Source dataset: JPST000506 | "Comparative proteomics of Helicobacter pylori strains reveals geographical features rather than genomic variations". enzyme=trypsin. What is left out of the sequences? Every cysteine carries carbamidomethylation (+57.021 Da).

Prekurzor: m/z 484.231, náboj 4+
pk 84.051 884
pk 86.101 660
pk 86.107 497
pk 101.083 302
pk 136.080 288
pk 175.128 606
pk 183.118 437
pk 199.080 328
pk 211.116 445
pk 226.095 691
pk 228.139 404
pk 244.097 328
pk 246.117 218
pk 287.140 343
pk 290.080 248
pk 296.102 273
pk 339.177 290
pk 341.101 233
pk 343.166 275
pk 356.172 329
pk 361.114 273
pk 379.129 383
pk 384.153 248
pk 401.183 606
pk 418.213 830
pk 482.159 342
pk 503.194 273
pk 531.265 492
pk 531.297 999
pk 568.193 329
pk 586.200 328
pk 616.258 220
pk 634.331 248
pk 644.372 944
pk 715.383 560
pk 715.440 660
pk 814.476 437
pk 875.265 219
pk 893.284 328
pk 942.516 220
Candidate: ENDTGSCEVQVALLNER [0.95]
Chemical formula: C77H128N24O32S; Calculated monoisotopic mass: 1932.8847 Da; Explained intensity: 37%; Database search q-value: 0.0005; Order taken from the database: E1-N2, D3-E8, N15-R17
Annotation:
m/z 531.297: y4
m/z 644.372: y5
m/z 418.213: y3
m/z 401.183: y3-NH3
m/z 715.383: y6
m/z 814.476: y7
m/z 287.140: y2-NH3
m/z 244.097: b2
m/z 586.200: b6-H2O
m/z 893.284: b8
m/z 341.101: b3-H2O
m/z 942.516: y8
m/z 875.265: b8-H2O